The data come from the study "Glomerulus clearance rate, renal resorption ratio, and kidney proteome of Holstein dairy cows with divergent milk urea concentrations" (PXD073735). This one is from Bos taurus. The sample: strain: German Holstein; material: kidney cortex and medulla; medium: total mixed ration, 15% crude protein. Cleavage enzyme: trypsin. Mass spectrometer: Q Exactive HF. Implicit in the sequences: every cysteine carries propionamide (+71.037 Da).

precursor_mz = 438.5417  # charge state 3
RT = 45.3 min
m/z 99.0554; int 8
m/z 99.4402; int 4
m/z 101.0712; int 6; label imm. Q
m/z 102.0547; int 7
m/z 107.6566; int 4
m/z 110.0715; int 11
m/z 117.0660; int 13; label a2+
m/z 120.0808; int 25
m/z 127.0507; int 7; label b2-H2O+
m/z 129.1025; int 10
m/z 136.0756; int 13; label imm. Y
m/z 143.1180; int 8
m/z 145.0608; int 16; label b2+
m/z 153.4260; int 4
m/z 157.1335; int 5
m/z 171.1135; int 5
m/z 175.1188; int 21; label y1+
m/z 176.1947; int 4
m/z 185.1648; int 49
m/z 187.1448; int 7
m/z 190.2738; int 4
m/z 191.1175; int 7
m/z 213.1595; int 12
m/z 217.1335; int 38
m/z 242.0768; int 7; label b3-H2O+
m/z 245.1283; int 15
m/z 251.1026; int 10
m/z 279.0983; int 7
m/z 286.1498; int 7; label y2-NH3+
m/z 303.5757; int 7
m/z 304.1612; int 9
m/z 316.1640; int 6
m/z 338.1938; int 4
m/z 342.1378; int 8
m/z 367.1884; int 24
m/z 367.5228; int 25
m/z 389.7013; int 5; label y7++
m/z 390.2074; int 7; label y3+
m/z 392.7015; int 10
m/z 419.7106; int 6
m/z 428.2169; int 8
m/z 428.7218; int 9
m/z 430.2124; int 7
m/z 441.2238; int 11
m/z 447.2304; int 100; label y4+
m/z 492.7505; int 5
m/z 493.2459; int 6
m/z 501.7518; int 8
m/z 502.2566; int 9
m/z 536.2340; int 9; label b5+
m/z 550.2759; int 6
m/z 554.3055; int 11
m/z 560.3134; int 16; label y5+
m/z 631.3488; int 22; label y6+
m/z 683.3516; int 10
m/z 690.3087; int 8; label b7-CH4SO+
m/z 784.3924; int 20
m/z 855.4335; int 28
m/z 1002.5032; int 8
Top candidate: GSDYLM(ox)ALGSQR, secure
Mods: oxidation on M6 | Elemental formula: C54H88N16O20S | Mass error: -3.7 ppm | Bonds covered: 7 of 11 | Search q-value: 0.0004 | From protein: Pyridoxal kinase (PDXK, Q0II59) | Location: 195-206 | Species: Bos taurus | Measured neutral mass: 1312.603 Da | Order taken from the database: G1-S2, D3-L5, S10-Q11
Probably co-isolated: LVPFATELHER, charge 3, m/z 437.91; its peaks: b2+ 213.16, y2+ 304.16, y4+ 554.31, y6+ 784.39, y7+ 855.43, y8+ 1002.50